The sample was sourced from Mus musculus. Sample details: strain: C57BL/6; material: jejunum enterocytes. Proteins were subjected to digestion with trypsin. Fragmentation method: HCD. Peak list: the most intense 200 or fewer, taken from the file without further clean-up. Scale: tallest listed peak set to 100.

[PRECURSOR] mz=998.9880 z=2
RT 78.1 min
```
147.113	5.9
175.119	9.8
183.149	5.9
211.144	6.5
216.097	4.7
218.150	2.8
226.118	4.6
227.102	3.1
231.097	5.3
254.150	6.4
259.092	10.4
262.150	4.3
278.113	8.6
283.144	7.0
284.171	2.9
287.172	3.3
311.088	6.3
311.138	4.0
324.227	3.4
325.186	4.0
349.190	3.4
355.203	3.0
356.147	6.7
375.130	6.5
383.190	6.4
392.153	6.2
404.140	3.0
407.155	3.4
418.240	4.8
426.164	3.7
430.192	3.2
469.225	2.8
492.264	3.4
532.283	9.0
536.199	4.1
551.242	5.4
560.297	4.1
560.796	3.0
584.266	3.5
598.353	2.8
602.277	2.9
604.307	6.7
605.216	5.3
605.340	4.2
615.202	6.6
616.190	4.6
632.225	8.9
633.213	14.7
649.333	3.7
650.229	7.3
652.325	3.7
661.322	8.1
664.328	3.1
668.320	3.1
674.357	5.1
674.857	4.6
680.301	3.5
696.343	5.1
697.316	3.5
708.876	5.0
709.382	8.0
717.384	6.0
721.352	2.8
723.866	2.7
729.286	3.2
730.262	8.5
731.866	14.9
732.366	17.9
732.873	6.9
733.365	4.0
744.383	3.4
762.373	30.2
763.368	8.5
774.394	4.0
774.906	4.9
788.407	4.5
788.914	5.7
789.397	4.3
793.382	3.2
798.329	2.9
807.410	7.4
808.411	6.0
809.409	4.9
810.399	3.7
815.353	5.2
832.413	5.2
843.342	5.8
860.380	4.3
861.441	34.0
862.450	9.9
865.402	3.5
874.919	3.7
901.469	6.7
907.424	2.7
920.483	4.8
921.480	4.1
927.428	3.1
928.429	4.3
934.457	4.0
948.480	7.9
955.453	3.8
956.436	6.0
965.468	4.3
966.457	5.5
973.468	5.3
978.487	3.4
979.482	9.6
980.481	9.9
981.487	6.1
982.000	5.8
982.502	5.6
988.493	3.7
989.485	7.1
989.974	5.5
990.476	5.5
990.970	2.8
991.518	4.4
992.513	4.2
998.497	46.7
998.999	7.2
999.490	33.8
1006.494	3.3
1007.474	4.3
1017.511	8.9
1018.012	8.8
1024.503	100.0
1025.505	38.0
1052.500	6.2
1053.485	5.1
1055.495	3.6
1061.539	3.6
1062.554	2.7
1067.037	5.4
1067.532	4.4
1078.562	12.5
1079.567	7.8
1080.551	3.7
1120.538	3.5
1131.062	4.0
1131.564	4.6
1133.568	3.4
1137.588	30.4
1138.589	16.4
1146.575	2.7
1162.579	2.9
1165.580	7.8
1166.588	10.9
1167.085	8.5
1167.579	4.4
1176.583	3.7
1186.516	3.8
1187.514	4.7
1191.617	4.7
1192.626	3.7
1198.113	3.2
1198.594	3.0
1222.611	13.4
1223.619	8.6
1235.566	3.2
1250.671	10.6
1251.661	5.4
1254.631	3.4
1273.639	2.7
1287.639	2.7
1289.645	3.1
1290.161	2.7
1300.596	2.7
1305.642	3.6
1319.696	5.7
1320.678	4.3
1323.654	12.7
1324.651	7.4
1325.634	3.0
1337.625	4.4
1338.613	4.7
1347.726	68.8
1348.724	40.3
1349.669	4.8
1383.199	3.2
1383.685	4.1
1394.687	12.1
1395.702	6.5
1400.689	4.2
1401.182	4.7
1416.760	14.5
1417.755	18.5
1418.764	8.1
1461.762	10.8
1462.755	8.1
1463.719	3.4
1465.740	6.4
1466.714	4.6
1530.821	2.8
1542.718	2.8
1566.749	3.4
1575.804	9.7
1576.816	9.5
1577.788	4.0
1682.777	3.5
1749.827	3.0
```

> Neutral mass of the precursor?
Evaluating 2 × (m/z − 1.00728) gives 1995.961 Da.

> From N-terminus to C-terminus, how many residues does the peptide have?
Peptide length = 17 residues.

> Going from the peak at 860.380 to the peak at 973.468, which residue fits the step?
Peak-to-peak difference 113.088; matches leucine or isoleucine (L/I), residue mass 113.084.

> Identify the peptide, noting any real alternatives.
EEYNNPLIYVTENGVSR
Chance of being right: 0.99
Next best: none in contention

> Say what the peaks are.
y_1 at 175.12 | int PL-CO at 183.15 | int PL at 211.14 | a_2 at 231.10 | b_2 at 259.09 | y_2 at 262.15 | int YN at 278.11 | int PLI at 324.23 | int NPL at 325.19 | int YNN at 392.15 | b_3-H2O at 404.14 | int EYN at 407.16 | y_4 at 418.24 | y_5 at 532.28 | b_4 at 536.20 | y_10-H2O^2 at 560.30 | y_10-H2O^2 iso1 at 560.80 | b_5-H2O at 632.23 | b_5-NH3 at 633.21 | y_6 at 661.32 | y_12^2 at 674.36 | y_12^2 iso1 at 674.86 | b_6-H2O at 729.29 | b_6-NH3 at 730.26 | y_7 at 762.37 | y_14^2 at 788.41 | y_14^2 iso1 at 788.91 | b_7-NH3 at 843.34 | b_7 at 860.38 | y_8 at 861.44 | y_8 iso1 at 862.45 | y_16^2 at 934.46 | b_8-H2O at 955.45 | b_8-NH3 at 956.44 | b_8 at 973.47 | precursor-H2O^2 at 989.97 | precursor-H2O^2 iso1 at 990.48 | precursor-H2O^2 iso2 at 990.97 | y_9-H2O at 1006.49 | y_9-NH3 at 1007.47 | y_9 at 1024.50 | y_9 iso1 at 1025.51 | y_10 at 1137.59 | y_10 iso1 at 1138.59 | y_11 at 1250.67 | y_12 at 1347.73 | y_12 iso1 at 1348.72 | y_13 at 1461.76 | y_13 iso1 at 1462.76 | y_14 at 1575.80 | y_14 iso1 at 1576.82
Another precursor seems to contribute: KVADALANAAGHLDDLPGALSALSDLHAHK, 3+, precursor 997.86. Ions: y_1 at 147.11 | y_2 at 284.17 | y_4 at 492.26 | b_6 at 598.35 | y_7 at 807.41 | y_10 at 1078.56 | y_13 at 1319.70 | y_14 at 1416.76